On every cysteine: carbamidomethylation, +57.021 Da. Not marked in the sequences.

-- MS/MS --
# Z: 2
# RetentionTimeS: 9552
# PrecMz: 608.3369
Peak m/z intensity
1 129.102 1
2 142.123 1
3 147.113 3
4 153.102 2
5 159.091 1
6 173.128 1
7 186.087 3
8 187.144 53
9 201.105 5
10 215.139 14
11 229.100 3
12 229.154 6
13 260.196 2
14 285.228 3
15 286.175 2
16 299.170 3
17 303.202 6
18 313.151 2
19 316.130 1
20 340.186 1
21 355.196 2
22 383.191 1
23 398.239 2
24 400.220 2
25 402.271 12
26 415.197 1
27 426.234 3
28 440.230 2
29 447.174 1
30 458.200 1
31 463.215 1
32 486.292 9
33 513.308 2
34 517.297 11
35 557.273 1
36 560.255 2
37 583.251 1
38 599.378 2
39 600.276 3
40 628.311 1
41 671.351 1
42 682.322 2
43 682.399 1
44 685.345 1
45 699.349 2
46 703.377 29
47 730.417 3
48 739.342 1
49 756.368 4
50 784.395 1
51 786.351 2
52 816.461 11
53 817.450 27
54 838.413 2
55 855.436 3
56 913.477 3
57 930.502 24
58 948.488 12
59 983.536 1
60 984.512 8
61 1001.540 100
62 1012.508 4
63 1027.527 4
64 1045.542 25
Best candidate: TIANLWDVGVK
Reliability: 90%
Modifications: none
Elemental formula: C56H90N14O16
Share of listed intensity explained: 67%
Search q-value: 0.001
Peaks accounted for:
* 129.102 = y1-H2O
* 147.113 = y1
* 159.091 = imm W
* 186.087 = internal-AN
* 187.144 = a2
* 215.139 = b2
* 229.154 = y2-NH3
* 286.175 = b3
* 299.170 = internal-IAN
* 303.202 = y3
* 383.191 = b4-NH3
* 400.220 = b4
* 402.271 = y4
* 415.197 = internal-LWD
* 458.200 = internal-WDVG
* 513.308 = b5
* 517.297 = y5
* 703.377 = y6
* 816.461 = y7
* 913.477 = b8
* 930.502 = y8
* 983.536 = y9-H2O
* 984.512 = y9-NH3
* 1001.540 = y9

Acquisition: Material from Schaalia odontolytica was analysed. Conditions of this sample: material: cell wall; medium: brain heart infusion (BHI) broth; time: 24 h growth; extract: mutanolysin-released cell wall proteins. Digestion of the proteins employed trypsin. Analysis was carried out on Orbitrap Fusion.